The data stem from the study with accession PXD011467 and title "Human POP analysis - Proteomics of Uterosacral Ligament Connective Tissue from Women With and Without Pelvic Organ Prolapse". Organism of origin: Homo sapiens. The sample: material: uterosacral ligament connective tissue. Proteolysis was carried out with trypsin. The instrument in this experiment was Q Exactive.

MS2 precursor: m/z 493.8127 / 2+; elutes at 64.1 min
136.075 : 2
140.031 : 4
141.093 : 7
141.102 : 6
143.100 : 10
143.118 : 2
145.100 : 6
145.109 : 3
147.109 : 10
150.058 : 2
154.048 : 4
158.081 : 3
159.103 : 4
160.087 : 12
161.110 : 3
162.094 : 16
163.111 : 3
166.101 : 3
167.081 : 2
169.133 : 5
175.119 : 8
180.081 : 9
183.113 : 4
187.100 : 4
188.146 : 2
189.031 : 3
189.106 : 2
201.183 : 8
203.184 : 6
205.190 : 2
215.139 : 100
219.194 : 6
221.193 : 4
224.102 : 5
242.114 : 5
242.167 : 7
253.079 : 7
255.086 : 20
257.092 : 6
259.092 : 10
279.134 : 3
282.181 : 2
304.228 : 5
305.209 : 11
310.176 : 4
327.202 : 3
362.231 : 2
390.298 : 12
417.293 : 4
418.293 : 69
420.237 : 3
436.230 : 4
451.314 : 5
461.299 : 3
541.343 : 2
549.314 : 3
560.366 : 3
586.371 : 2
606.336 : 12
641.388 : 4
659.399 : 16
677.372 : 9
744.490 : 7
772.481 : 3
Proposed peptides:
- [iTRAQ8plex]-LPSGLPV - 0.80
- none of these - 0.20
Measured neutral mass: 985.611 Da
Annotation: y2+ 215.139, b1+ 418.293, b4+ 659.399, b5+ 772.481, b4-H2O+ 641.388, a1+ 390.298, a5+ 744.490, internal-PSG-H2O 224.102, internal-PSG 242.114